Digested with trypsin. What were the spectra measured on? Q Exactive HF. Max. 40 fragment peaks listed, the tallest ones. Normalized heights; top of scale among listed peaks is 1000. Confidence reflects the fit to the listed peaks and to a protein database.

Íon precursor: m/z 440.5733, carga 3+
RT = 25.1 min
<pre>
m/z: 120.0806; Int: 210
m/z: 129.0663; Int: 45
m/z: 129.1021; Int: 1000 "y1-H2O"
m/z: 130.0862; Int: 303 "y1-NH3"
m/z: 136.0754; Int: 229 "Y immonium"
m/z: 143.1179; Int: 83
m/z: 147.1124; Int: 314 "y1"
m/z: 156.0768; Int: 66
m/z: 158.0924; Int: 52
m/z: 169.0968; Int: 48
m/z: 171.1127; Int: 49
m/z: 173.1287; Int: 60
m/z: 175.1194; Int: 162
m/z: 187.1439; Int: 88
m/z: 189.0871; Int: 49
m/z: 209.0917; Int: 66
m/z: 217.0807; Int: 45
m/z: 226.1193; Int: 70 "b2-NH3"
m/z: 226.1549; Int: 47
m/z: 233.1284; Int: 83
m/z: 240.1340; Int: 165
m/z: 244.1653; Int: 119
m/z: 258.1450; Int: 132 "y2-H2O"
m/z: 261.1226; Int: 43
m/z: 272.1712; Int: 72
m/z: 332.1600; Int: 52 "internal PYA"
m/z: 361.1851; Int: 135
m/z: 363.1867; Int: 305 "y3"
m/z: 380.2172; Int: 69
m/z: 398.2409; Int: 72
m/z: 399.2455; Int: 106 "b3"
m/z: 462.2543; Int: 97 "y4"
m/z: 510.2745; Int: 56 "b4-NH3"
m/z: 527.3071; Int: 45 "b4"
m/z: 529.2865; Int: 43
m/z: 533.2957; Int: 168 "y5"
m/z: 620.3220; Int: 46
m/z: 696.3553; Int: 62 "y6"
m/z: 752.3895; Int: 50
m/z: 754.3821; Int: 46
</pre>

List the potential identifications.
#1 NKRQPYAVSEK (confidence 99%)

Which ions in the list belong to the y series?
y1, y3, y4, y5 and y6.

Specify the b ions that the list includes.
b3 and b4.

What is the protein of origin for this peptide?
60S ribosomal protein uL4 (An09g05180, A0A3F3R4P5, Aspergillus niger), residues 46 to 56 (not unique: other genes encoding it, 5).